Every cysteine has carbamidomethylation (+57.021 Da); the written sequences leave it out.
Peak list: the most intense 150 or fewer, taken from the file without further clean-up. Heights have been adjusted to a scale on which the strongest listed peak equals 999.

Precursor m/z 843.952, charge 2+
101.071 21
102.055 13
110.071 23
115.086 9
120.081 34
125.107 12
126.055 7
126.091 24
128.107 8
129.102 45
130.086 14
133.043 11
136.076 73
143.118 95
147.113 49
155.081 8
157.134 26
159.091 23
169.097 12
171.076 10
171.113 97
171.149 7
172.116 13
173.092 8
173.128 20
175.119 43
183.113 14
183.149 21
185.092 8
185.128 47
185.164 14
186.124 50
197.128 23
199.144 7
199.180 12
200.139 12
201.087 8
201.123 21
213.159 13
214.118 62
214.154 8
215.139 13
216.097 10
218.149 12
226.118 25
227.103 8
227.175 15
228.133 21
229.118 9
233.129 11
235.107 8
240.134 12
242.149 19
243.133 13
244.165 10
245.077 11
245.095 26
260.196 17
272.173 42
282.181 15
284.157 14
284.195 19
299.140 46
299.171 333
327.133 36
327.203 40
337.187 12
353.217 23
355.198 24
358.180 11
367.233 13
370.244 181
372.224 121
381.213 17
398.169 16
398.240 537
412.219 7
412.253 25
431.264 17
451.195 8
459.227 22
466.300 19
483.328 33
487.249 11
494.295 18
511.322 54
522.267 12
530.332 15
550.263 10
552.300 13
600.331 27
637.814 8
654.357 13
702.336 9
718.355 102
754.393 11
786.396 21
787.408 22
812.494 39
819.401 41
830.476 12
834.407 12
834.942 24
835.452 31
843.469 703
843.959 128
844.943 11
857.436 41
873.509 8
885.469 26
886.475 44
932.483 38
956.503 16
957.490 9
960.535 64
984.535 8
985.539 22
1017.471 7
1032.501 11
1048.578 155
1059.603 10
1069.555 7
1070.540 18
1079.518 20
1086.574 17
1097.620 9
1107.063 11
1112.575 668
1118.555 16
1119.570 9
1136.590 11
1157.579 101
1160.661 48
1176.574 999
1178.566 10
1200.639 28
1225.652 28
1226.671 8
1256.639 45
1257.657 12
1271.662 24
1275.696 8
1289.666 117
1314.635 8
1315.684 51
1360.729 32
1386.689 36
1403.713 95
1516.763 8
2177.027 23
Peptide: K[+42.0106]IFVSNVAADLDPQK - 65% or [+42.0106]-KIFVSNVAADLDPQK - 25%
Observed mass: 1685.889 Da
Fragment ions for the leading candidate: 101.071 = imm. Q | 120.081 = imm. F | 126.091 = imm. K(ac)-NH3 | 129.102 = y1-H2O | 130.086 = y1-NH3 | 143.118 = a1 | 147.113 = y1 | 284.195 = b2 | 355.198 = y3-NH3 | 372.224 = y3 | 431.264 = b3 | 487.249 = y4 | 530.332 = b4 | 600.331 = y5 | 786.396 = y7 | 830.476 = b7 | 834.942 = precursor-H2O++ | 835.452 = precursor-NH3++ | 843.959 = precursor++ | 857.436 = y8 | 956.503 = y9 | 1069.555 = b10-H2O | 1070.540 = y10 | 1157.579 = y11 | 1256.639 = y12 | 1315.684 = b12 | 1386.689 = y13-NH3 | 1403.713 = y13

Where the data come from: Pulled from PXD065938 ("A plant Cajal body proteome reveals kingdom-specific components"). Species sampled: Nicotiana benthamiana. Conditions of this sample: material: leaf nuclear fractions and isolated Cajal bodies; extract: fluorescence-activated sorted nuclei and particles, crosslink reversed; method: label-free, Orbitrap Exploris 480, top20 HCD; pooled peak list. Proteolysis was carried out with trypsin. Charge deconvolution was applied to those fragments whose charge was readable.